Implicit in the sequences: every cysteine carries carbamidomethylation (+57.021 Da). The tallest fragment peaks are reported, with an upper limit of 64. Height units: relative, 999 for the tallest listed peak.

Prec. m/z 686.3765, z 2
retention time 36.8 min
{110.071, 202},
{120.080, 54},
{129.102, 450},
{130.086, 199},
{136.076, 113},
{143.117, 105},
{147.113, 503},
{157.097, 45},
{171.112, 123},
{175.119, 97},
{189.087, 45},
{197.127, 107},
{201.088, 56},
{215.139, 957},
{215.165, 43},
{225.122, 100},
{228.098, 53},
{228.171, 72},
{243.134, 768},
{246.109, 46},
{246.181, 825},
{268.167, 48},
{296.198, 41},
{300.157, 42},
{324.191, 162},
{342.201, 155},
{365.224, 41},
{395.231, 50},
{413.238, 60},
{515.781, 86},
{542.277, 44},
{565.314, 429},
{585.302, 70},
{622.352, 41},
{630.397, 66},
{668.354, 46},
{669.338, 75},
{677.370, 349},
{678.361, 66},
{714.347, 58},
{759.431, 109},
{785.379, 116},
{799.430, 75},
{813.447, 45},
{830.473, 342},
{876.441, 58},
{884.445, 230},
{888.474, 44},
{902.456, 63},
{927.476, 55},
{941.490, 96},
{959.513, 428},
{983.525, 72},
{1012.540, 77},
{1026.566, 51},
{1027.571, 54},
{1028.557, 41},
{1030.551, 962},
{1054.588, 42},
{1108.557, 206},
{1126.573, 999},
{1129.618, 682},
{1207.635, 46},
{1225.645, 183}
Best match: EIVAEAERLDVK, probability 99%
Mods: none
Elemental formula: C59H102N16O21
Calculated mass: 1370.7405 Da
Matched intensity: 81%
Cleavages seen: 8 of 11
Residues the ladder does not order: E1-I2, R8-D10
Annotated peaks: 147.113 = y1, 246.181 = y2, 630.397 = y5, 759.431 = y6, 830.473 = y7, 959.513 = y8, 1030.551 = y9, 515.781 = y9(2+), 1129.618 = y10, 565.314 = y10(2+), 243.134 = b2, 342.201 = b3, 413.238 = b4, 542.277 = b5, 1126.573 = b10, 1225.645 = b11, 129.102 = y1-18, 130.086 = y1-17, 228.171 = y2-18, 813.447 = y7-17, 1012.540 = y9-18, 225.122 = b2-18, 324.191 = b3-18, 395.231 = b4-18, 1108.557 = b10-18, 1207.635 = b11-18, 215.139 = a2, 677.370 = precursor-18(2+), 143.117 = internal VA-28, 171.112 = internal VA, 201.088 = internal AE, 300.157 = internal VAE

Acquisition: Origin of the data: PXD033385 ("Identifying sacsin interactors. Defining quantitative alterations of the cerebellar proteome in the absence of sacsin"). Species listed for the study: Homo sapiens and Mus musculus. Conditions of this sample: strain: C57BL/6; material: cerebellum; genotype: Sacs knockout; extract: whole tissue lysate (8 M urea); method: Orbitrap Exploris 480. The protease here was trypsin. MS2 fragmentation method: HCD.